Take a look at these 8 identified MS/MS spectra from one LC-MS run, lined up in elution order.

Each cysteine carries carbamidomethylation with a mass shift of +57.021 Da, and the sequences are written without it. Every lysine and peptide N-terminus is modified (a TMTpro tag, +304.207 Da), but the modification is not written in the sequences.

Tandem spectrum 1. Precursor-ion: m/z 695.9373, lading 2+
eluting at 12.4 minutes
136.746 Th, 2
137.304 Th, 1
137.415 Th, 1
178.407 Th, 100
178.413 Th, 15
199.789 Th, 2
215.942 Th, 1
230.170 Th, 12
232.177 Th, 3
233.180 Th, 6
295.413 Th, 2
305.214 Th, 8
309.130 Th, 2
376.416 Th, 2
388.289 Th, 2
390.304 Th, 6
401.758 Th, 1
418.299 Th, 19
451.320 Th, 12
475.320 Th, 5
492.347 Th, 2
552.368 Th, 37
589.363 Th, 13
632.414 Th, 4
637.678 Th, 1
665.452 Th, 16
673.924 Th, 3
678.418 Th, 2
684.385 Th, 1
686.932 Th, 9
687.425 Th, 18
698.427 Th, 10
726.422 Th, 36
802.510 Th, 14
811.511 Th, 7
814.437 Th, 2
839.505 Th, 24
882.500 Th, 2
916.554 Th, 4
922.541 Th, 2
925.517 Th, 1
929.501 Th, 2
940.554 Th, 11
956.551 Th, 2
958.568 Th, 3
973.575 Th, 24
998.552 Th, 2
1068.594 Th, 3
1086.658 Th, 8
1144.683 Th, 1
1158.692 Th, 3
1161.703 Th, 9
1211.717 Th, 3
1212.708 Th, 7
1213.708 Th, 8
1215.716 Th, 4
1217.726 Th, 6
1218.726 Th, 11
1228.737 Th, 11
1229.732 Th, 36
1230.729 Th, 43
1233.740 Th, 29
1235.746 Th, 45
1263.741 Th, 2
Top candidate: IGNHITK (99%)
Molecular formula: C50[13C]14H109N13[15N]4O16; Monoisotopic mass: 1389.8589 Da; Explained intensity: 41%; Taxon: Homo sapiens; Observed mass: 1389.860 Da
What each peak is: y(2) = 552.368; b(4) = 726.422; y(6) = 973.575; b(5) = 839.505; b(1) = 418.299; prec-NH3 2+ = 687.425; y(3) = 665.452; y(4) = 802.510; b(3) = 589.363; y(1) = 451.320; b(6) = 940.554; a(4) = 698.427; prec-H2O 2+ = 686.932; tag ion = 305.214; a(5) = 811.511; a(1) = 390.304; b(2) = 475.320; y(5) = 916.554; internal GNH = 309.130; b(6)-H2O = 922.541; y(6)-NH3 = 956.551; y(4) 2+ = 401.758

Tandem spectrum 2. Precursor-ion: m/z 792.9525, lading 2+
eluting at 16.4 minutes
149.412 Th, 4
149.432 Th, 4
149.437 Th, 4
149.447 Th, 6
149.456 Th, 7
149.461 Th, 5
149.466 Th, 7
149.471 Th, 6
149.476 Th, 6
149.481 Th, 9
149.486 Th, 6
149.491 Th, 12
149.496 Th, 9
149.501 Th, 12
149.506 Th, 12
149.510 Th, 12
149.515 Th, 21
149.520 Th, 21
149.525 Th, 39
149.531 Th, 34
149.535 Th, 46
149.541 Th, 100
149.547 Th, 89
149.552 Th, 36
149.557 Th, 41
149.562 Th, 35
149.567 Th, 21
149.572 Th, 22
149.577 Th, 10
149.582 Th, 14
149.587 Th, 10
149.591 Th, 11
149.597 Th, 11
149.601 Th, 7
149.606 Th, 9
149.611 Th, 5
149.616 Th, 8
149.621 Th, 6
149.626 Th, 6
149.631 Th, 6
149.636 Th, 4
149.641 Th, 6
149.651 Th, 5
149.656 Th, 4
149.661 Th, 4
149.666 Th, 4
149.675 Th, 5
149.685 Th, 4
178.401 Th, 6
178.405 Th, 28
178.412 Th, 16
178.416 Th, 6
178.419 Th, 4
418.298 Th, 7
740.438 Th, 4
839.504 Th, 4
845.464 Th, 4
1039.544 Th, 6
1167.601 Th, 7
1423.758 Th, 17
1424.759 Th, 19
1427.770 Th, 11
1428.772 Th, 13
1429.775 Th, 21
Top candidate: LQGHVVLAQCR (90%)
Molecular formula: C62[13C]7H118N20[15N]2O18S; Monoisotopic mass: 1583.8891 Da; Explained intensity: 3%; Taxon: Homo sapiens; Observed mass: 1583.890 Da
What each peak is: b(1) = 418.298; y(10) = 1167.601; y(9) = 1039.544; b(5) = 839.504; y(7) = 845.464; b(4) = 740.438

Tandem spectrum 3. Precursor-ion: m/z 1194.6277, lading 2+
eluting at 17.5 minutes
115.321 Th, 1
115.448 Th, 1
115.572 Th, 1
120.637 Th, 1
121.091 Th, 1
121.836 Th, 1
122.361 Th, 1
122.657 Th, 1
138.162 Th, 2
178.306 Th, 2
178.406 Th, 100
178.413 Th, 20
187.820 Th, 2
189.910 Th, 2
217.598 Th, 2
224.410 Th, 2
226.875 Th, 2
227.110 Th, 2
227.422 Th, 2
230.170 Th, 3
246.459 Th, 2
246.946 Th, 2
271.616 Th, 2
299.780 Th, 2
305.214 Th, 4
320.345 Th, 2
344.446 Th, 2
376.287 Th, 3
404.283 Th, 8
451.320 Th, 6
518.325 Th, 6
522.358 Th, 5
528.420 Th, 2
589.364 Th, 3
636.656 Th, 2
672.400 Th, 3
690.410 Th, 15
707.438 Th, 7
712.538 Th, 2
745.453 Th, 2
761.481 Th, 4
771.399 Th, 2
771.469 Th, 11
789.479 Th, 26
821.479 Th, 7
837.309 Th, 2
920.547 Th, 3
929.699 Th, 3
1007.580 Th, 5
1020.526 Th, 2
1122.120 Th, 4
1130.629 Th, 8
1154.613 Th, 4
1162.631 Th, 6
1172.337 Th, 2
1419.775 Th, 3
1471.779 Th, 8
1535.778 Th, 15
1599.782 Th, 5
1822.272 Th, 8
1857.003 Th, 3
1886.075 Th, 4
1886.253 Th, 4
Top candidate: VNATVPSNM[+15.9949]M[+15.9949]SVNGQAK (99%)
Molecular formula: C87[13C]14H172N24[15N]4O33S2; Monoisotopic mass: 2387.2434 Da; Explained intensity: 39%; Taxon: Homo sapiens; Observed mass: 2387.241 Da
What each peak is: b(5) = 789.479; b(4) = 690.410; y(12)-CH4SO = 1535.778; b(5)-H2O = 771.469; b(1) = 404.283; y(5) = 821.479; y(4) = 707.438; b(2) = 518.325; prec-CH4SO 2+ = 1162.631; y(1) = 451.320; y(2) = 522.358; y(12) = 1599.782; y(7) = 1007.580; y(8) = 1154.613; a(5) = 761.481; tag ion = 305.214; y(6) = 920.547; b(3) = 589.364; a(1) = 376.287; b(4)-H2O = 672.400

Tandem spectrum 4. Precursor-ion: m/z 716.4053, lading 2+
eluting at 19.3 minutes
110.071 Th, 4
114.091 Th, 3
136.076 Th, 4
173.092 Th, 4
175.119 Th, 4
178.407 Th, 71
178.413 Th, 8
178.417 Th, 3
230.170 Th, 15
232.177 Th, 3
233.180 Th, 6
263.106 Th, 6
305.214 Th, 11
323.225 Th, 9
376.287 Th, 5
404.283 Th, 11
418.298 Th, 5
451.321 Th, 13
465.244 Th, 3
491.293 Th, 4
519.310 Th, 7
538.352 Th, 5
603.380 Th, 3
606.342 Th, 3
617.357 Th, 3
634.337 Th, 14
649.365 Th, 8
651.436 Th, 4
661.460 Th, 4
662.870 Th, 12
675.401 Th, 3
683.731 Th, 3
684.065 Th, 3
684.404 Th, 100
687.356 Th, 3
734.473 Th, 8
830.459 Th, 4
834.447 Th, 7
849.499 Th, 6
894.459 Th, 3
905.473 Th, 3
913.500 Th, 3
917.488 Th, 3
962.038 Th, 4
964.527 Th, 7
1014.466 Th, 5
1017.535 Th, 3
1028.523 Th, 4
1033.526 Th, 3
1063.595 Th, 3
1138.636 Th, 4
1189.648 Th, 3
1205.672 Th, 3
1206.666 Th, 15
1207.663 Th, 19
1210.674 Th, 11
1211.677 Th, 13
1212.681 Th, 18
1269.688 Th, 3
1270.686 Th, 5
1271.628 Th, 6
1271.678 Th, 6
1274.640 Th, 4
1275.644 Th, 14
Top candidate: VDDM[+15.9949]LSK (90%)
Molecular formula: C49[13C]14H108N10[15N]4O20S; Monoisotopic mass: 1430.7936 Da; Explained intensity: 38%; Taxon: Homo sapiens; Observed mass: 1430.796 Da
What each peak is: prec-CH4SO 2+ = 684.404; b(3) = 634.337; y(1) = 451.321; b(1) = 404.283; tag ion = 305.214; y(4)-CH4SO = 734.473; b(2) = 519.310; y(6)-CH4SO = 964.527; y(5)-CH4SO = 849.499; y(2) = 538.352; a(1) = 376.287; b(5)-CH4SO = 830.459; y(3) = 651.436; y(6) = 1028.523; a(3) = 606.342; b(6)-CH4SO = 917.488; b(5) = 894.459; y(5) = 913.500

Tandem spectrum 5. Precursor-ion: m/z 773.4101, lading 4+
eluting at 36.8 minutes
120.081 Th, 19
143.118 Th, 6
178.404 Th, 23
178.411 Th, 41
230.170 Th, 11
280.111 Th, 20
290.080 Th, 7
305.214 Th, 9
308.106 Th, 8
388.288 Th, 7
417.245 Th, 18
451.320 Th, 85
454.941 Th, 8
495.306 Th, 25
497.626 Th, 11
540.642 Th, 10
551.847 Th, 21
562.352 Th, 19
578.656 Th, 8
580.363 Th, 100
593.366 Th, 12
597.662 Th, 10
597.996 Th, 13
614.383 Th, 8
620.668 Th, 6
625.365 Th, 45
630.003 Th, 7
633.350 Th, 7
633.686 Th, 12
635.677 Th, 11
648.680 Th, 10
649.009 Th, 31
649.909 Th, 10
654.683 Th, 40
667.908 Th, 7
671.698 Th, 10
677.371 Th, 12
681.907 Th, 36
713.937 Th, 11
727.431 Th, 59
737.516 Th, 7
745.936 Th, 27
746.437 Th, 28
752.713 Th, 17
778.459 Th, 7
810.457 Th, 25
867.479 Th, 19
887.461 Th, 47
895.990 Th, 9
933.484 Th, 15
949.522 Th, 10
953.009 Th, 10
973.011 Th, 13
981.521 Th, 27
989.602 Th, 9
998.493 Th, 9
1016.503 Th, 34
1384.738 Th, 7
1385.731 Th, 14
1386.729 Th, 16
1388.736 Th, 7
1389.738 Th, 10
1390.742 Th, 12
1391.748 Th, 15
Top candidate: KHDIM[+15.9949]IQENGNGLECFEK (99%)
Molecular formula: C115[13C]21H219N29[15N]6O41S2; Monoisotopic mass: 3089.6096 Da; Explained intensity: 70%; Taxon: Homo sapiens; Observed mass: 3089.611 Da
What each peak is: y(2) = 580.363; y(1) = 451.320; y(3) = 727.431; y(4) = 887.461; b(5) 2+ = 625.365; b(12) 3+ = 654.683; b(6) 2+ = 681.907; y(5) = 1016.503; b(7) 2+ M+1 = 746.437; b(7) 2+ = 745.936; b(12) 2+ = 981.521; b(3) 2+ = 495.306; b(8) 2+ = 810.457; b(4) 2+ = 551.847; internal CF-CO = 280.111; b(9) 2+ = 867.479; immonium F = 120.081; y(2)-H2O = 562.352; b(5) 3+ = 417.245; b(12)-NH3 2+ = 973.011; b(10) 3+ M+1 = 597.996; b(11) 3+ = 635.677; b(7) 3+ = 497.626; b(10) 3+ = 597.662; b(11) 2+ = 953.009; b(8) 3+ = 540.642; tag ion = 305.214; y(5)-H2O = 998.493; b(10) 2+ = 895.990; b(3) = 989.602; internal CF = 308.106; b(6) 3+ = 454.941; b(9) 3+ = 578.656; internal EC = 290.080; b(1) = 737.516

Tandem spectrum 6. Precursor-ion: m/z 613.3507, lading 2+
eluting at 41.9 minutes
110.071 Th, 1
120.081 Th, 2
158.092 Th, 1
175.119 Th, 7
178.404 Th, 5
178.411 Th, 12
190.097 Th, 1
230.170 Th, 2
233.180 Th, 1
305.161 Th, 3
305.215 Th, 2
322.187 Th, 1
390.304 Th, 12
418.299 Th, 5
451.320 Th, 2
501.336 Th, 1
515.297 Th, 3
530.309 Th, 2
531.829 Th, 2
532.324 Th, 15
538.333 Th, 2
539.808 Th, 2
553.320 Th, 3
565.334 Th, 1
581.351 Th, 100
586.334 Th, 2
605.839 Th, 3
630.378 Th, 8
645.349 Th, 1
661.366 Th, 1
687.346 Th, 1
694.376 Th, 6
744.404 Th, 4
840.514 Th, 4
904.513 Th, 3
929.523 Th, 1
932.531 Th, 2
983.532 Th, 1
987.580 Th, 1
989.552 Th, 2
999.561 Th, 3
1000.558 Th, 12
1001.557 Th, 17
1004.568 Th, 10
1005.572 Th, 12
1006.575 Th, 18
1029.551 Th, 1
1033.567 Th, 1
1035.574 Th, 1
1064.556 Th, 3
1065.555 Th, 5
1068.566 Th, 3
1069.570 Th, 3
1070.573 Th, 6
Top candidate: IM[+15.9949]EPLFR (98%)
Molecular formula: C50[13C]7H93N11[15N]2O14S; Monoisotopic mass: 1224.6861 Da; Explained intensity: 56%; Taxon: Homo sapiens; Observed mass: 1224.687 Da
What each peak is: prec-CH4SO 2+ = 581.351; y(4) = 532.324; a(1) = 390.304; b(3)-CH4SO = 630.378; y(1) = 175.119; b(3) = 694.376; b(1) = 418.299; b(5)-CH4SO = 840.514; y(6)-CH4SO = 744.404; y(2)-NH3 = 305.161; y(4)-NH3 = 515.297; b(5) = 904.513; immonium F = 120.081; tag ion = 305.215; y(5) = 661.366; b(6)-H2O = 1033.567; y(2) = 322.187; b(2)-CH4SO = 501.336; b(2) = 565.334; b(6)-CH4SO = 987.580; y(1)-NH3 = 158.092

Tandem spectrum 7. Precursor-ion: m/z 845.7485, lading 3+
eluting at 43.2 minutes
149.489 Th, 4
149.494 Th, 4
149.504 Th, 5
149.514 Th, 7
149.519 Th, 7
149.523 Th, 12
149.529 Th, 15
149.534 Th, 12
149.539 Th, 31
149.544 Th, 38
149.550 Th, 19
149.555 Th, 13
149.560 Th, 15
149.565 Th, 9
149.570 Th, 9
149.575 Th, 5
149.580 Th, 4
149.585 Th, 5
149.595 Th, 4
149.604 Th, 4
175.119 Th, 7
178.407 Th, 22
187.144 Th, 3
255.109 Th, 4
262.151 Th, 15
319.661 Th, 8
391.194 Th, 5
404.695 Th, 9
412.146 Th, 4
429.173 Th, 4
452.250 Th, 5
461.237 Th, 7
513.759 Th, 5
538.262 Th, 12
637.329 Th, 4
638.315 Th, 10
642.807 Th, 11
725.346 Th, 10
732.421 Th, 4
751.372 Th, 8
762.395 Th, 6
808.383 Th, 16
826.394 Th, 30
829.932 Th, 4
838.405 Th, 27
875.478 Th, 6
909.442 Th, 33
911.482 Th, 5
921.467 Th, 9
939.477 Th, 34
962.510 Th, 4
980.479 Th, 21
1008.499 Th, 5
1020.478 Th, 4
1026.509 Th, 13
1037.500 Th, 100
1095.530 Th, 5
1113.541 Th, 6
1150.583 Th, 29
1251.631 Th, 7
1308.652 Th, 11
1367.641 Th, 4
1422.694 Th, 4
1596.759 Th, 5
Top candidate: M[+15.9949]EGSTISSNGTLGAASNVFESR (99%)
Molecular formula: C98[13C]7H172N28[15N]2O40S; Monoisotopic mass: 2534.2243 Da; Explained intensity: 60%; Taxon: Homo sapiens; Observed mass: 2534.224 Da
What each peak is: y(10) = 1037.500; b(6) = 939.477; y(8) = 909.442; b(5) = 826.394; y(11) = 1150.583; y(7) = 838.405; y(9) = 980.479; b(5)-H2O = 808.383; y(2) = 262.151; b(7) = 1026.509; y(4) = 538.262; y(13) = 1308.652; b(3) = 638.315; b(4) = 725.346; b(6)-H2O = 921.467; y(6) = 751.372; y(12) = 1251.631; y(1) = 175.119; b(8) = 1113.541; b(5)-CH4SO = 762.395; b(6)-CH4SO = 875.478; y(16) = 1596.759; a(6) = 911.482; b(8)-H2O = 1095.530; b(1) = 452.250; y(3) = 391.194; b(7)-H2O = 1008.499; b(11)-H2O = 1367.641; y(5) = 637.329; b(7)-CH4SO = 962.510; y(10)-NH3 = 1020.478; y(14) = 1422.694

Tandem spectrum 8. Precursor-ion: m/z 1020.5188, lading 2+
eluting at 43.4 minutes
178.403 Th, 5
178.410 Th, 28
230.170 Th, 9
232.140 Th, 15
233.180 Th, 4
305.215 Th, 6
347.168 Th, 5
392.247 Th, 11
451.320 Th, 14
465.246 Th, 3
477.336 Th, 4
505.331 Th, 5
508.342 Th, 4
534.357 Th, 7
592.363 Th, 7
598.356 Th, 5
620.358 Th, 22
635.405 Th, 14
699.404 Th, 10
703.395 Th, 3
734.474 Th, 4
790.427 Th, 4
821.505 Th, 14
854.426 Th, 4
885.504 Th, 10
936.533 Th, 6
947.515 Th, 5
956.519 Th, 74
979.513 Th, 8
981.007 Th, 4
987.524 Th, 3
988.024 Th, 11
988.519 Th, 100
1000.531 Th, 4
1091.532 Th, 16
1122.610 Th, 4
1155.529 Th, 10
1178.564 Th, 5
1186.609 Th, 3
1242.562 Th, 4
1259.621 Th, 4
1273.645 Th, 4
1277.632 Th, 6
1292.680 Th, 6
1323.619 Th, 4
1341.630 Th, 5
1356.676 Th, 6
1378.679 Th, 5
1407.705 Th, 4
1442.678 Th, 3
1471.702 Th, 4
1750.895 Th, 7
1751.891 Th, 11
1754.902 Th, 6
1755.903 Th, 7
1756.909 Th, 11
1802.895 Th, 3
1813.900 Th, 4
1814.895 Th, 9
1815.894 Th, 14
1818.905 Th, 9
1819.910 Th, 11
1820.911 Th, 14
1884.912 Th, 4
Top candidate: SIDM[+15.9949]SWDSVTM[+15.9949]K (99%)
Molecular formula: C75[13C]14H144N16[15N]4O29S2; Monoisotopic mass: 2039.0201 Da; Explained intensity: 52%; Taxon: Homo sapiens; Observed mass: 2039.023 Da
What each peak is: prec-CH4SO 2+ = 988.519; b(3) = 620.358; b(7)-CH4SO = 1091.532; y(5)-CH4SO = 821.505; y(3)-CH4SO = 635.405; y(1) = 451.320; b(1) = 392.247; b(7) = 1155.529; y(5) = 885.504; y(3) = 699.404; y(2)-CH4SO = 534.357; a(3) = 592.363; tag ion = 305.215; y(9)-CH4SO = 1356.676; y(6)-CH4SO = 936.533; b(9)-CH4SO = 1277.632; b(2) = 505.331; b(8)-CH4SO = 1178.564; b(10)-CH4SO = 1378.679; y(2) = 598.356; b(9) = 1341.630; b(8) = 1242.562; b(5)-CH4SO = 790.427; a(2) = 477.336; y(7)-CH4SO = 1122.610; y(10)-CH4SO = 1471.702; b(5) = 854.426; b(9)-H2O = 1323.619; y(6) = 1000.531; y(4)-CH4SO = 734.474; y(8) = 1273.645; b(4)-CH4SO = 703.395; y(7) = 1186.609; b(10) = 1442.678

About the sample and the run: Organism of origin: Homo sapiens. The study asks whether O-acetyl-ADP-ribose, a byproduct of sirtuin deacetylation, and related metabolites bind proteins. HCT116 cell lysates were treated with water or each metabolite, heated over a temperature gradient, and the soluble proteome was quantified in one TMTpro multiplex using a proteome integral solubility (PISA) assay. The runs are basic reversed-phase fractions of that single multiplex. The sample: strain: HCT116; material: cell lysate; extract: soluble fraction after 48-58 °C heat gradient; multiplexed treatments: water control, O-acetyl-ADP-ribose, ADP-ribose, nicotinamide, NAD, AMP (1 mM each). Proteins were digested with trypsin. Spectra were acquired by HCD fragmentation; the instrument was Orbitrap Fusion Lumos.